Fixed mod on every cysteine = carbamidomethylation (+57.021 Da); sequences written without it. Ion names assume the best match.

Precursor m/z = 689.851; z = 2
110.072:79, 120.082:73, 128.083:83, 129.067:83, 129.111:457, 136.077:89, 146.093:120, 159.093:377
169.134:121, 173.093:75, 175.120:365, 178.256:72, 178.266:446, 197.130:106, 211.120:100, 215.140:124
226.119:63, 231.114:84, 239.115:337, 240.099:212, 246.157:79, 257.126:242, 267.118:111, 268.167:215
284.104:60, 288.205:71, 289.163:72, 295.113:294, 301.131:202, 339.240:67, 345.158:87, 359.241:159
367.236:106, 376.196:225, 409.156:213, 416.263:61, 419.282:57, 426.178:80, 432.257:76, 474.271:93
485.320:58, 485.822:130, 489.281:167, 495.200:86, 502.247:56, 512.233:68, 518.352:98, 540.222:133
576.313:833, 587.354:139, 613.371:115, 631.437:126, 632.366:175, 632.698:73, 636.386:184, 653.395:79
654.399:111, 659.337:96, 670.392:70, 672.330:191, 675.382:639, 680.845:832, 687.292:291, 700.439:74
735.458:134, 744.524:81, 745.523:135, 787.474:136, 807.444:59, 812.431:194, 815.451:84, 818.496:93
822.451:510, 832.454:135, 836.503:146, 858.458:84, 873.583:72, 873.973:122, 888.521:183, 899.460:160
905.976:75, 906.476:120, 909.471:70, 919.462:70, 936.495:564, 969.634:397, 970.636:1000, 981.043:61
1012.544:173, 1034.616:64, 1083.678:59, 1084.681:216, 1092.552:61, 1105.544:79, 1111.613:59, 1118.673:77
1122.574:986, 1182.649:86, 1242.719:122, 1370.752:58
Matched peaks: {"imm. F": 120.082, "imm. W": 159.093, "y1+": 175.120, "b2-H2O+": 239.115, "b2-NH3+": 240.099, "b2+": 257.126, "y2+": 289.163, "internal-WN": 301.131, "y3+": 376.196, "b3-NH3+": 426.178, "y4+": 489.281, "b4-NH3+": 540.222, "y5+": 576.313, "y6+": 675.382, "prec-H2O++": 680.845, "b5-NH3+": 687.292, "y7+": 822.451, "y8-NH3+": 919.462, "y8+": 936.495, "y9-NH3+": 1105.544, "y9+": 1122.574}
Peptide: QQWNFVSLSNR (prob. 0.99)
PTMs: none
Theoretical neutral mass: 1377.6789 Da
Explained intensity: 41%
Cleavages seen: 9 of 10
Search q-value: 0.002
Protein: Hypothetical conserved protein (RHE_PA00136, Q2K2M2)
Protein's organism: Rhizobium etli
Specificity: one end was not made by the enzyme
Residues whose order the peaks leave open: none

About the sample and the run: The sample was prepared from Rhizobium etli CFN 42. Recorded for this sample: strain: CFN42; material: bacteroids from root nodules; setting: symbiosis with Phaseolus vulgaris; time: 18 days post-inoculation. Proteins were cut into peptides with trypsin. The instrument in this experiment was LTQ; ions were fragmented by HCD.